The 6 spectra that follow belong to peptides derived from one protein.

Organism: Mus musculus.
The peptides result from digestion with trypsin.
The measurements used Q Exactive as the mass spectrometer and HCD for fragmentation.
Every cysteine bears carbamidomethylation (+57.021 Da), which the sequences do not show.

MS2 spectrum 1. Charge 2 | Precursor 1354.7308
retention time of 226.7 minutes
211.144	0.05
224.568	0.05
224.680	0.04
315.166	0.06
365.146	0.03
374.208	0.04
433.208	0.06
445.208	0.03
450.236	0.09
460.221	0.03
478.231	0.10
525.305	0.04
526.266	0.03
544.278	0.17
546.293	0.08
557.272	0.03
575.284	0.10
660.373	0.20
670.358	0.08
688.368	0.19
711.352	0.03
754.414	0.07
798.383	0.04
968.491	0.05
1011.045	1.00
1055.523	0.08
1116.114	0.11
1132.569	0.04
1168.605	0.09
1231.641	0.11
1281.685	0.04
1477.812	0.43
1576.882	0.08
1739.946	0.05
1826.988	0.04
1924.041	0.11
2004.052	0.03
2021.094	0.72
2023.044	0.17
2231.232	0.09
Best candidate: YSGGLPLPPSYVPVILSGLSGQMTFK
Probability correct: 0.90
Also possible: none in contention
Peak labels: 526.27: y4, 711.35: y6, 798.38: y7, 968.49: y9, 1055.52: y10, 1168.61: y11, 1281.69: y12, 1477.81: y14, 1576.88: y15, 1739.95: y16, 1826.99: y17, 1924.04: y18, 2021.09: y19, 1011.05: y19²⁺, 2231.23: y21, 1116.11: y21²⁺, 365.15: b4, 478.23: b5, 575.28: b6, 688.37: b7, 1132.57: b11, 1231.64: b12, 2004.05: y19-NH3, 460.22: b5-H2O, 557.27: b6-H2O, 670.36: b7-H2O, 450.24: a5, 660.37: a7, 211.14: internal LP, 315.17: internal SGGL, 445.21: internal PPSY, 544.28: internal PPSYV

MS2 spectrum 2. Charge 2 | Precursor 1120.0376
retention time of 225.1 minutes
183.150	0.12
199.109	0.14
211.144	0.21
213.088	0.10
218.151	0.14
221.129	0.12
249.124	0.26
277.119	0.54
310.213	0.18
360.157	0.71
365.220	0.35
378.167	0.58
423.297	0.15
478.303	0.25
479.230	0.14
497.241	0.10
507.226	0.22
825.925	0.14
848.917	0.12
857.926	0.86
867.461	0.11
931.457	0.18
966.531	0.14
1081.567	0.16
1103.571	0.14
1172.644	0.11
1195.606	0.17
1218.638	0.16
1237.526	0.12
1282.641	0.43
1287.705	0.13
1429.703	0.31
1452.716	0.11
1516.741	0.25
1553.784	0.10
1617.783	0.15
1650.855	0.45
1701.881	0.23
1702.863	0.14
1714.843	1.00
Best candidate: FETFPTSFSNDVM(+15.99)EIIFAK
Probability correct: 0.99
Also possible: none in contention
Peak labels: 218.15: y2, 365.22: y3, 478.30: y4, 867.46: y7, 966.53: y8, 1081.57: y9, 1195.61: y10, 1282.64: y11, 1429.70: y12, 1516.74: y13, 1617.78: y14, 1714.84: y15, 857.93: y15²⁺, 931.46: y16²⁺, 277.12: b2, 378.17: b3, 1218.64: y11-CH4SO, 1553.78: y14-CH4SO, 825.93: y15-CH4SO²⁺, 848.92: y15-H2O²⁺, 360.16: b3-H2O, 507.23: b4-H2O, 249.12: a2, 199.11: internal PT

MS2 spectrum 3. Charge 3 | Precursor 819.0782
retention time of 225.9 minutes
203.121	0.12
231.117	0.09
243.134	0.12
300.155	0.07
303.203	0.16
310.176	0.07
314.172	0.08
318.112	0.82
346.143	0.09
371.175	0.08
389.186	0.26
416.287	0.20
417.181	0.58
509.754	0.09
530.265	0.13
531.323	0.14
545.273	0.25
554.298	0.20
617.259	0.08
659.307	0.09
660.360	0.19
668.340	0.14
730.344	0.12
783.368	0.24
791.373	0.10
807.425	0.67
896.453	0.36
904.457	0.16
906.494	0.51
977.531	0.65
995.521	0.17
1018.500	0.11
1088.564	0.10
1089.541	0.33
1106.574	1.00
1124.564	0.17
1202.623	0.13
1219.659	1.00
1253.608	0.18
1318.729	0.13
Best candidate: TMSRSDLLNALEEVIDNPFYK
Probability correct: 0.99
Also possible: none in contention
Peak labels: 310.18: y2, 554.30: y4, 668.34: y5, 783.37: y6, 896.45: y7, 995.52: y8, 1124.56: y9, 1253.61: y10, 791.37: b7, 904.46: b8, 1018.50: b9, 509.75: b9²⁺, 1089.54: b10, 545.27: b10²⁺, 1202.62: b11, 314.17: internal ALE
Looks chimeric with: ADMVIEAVFEDLGVK, 2+, precursor 818.42. Ions: 303.20: y3, 318.11: b3, 416.29: y4, 417.18: b4, 530.27: b5, 659.31: b6, 660.36: y6, 730.34: b7, 807.43: y7, 906.49: y8, 977.53: y9, 1106.57: y10, 1219.66: y11, 1318.73: y12

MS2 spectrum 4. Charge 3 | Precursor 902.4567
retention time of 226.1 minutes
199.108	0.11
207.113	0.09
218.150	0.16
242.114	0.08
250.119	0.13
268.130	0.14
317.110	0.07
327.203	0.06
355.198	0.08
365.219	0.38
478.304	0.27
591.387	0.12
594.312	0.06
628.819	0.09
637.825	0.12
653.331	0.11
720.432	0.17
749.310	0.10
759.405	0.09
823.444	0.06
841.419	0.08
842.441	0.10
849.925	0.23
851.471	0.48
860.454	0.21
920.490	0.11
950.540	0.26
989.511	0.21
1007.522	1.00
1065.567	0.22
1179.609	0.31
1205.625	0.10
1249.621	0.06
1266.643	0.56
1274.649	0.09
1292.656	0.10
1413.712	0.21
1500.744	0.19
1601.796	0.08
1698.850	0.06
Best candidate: SPGLKFETFPTSFSNDVMEIIFAK
Probability correct: 0.99
Also possible: none in contention
Peak labels: 218.15: y2, 365.22: y3, 478.30: y4, 591.39: y5, 720.43: y6, 851.47: y7, 950.54: y8, 1065.57: y9, 1179.61: y10, 1266.64: y11, 1413.71: y12, 1500.74: y13, 1601.80: y14, 1698.85: y15, 849.93: y15²⁺, 242.11: b3, 355.20: b4, 759.41: b7, 860.45: b8, 1007.52: b9, 1205.63: b11, 1292.66: b12, 1249.62: y11-NH3, 841.42: y15-NH3²⁺, 842.44: b8-H2O, 989.51: b9-H2O, 594.31: b11-H2O²⁺, 1274.65: b12-H2O, 637.83: b12-H2O²⁺, 327.20: a4, 199.11: internal PT, 317.11: internal SND

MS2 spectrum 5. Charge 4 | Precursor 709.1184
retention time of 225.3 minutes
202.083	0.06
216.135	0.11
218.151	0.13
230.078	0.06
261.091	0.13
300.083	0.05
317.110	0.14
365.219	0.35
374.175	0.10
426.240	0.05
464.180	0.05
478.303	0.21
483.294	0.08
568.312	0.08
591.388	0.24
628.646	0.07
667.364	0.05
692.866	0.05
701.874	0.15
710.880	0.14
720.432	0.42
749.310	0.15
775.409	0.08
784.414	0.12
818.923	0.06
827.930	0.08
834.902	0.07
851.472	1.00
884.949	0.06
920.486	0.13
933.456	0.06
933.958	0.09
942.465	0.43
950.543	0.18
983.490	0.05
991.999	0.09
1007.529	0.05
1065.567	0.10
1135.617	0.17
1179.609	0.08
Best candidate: KSPGLKFETFPTSFSNDVMEIIFAK
Probability correct: 0.99
Also possible: none in contention
Peak labels: 218.15: y2, 365.22: y3, 478.30: y4, 591.39: y5, 720.43: y6, 851.47: y7, 426.24: y7²⁺, 950.54: y8, 1065.57: y9, 1179.61: y10, 216.14: b2, 483.29: b5, 1135.62: b10, 568.31: b10²⁺, 667.36: b12²⁺, 710.88: b13²⁺, 784.41: b14²⁺, 827.93: b15²⁺, 884.95: b16²⁺, 942.47: b17²⁺, 628.65: b17³⁺, 992.00: b18²⁺, 701.87: b13-H2O²⁺, 775.41: b14-H2O²⁺, 818.92: b15-H2O²⁺, 933.46: b17-H2O²⁺, 933.96: b17-NH3²⁺, 983.49: b18-NH3²⁺, 202.08: internal SN, 230.08: internal ND, 261.09: internal ME, 317.11: internal SND, 374.18: internal MEI, 464.18: internal FSND

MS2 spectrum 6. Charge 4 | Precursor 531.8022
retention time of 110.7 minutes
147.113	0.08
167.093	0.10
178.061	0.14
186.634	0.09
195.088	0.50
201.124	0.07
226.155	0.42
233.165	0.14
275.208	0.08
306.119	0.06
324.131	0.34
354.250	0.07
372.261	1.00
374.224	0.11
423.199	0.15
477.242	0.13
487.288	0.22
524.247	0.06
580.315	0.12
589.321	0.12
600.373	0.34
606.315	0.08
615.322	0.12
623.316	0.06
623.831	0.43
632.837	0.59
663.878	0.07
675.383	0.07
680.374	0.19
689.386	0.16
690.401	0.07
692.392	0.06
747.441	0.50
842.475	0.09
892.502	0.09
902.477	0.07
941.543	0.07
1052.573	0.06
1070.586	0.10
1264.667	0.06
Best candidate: GHEVTVLRPSTSIFLDPKK
Probability correct: 0.99
Also possible: none in contention
Peak labels: 147.11: y1, 275.21: y2, 372.26: y3, 186.63: y3²⁺, 487.29: y4, 600.37: y5, 747.44: y6, 374.22: y6²⁺, 195.09: b2, 324.13: b3, 423.20: b4, 524.25: b5, 623.32: b6, 892.50: b8, 589.32: b11²⁺, 1264.67: b12, 632.84: b12²⁺, 354.25: y3-H2O, 306.12: b3-H2O, 580.32: b11-H2O²⁺, 623.83: b12-H2O²⁺, 680.37: b13-H2O²⁺, 167.09: a2, 201.12: internal VT, 226.16: internal PK

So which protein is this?
UDP-glucuronosyltransferase (Ugt2b36, Q3UEP4).

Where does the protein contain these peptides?
GHEVTVLRPSTSIFLDPKK (50-68), KSPGLKFETFPTSFSNDVMEIIFAK (68-92), SPGLKFETFPTSFSNDVMEIIFAK (69-92), FETFPTSFSNDVMEIIFAK (74-92), YSGGLPLPPSYVPVILSGLSGQMTFK (184-209), TMSRSDLLNALEEVIDNPFYK (420-440).

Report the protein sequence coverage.
17% (90 of 530 residues).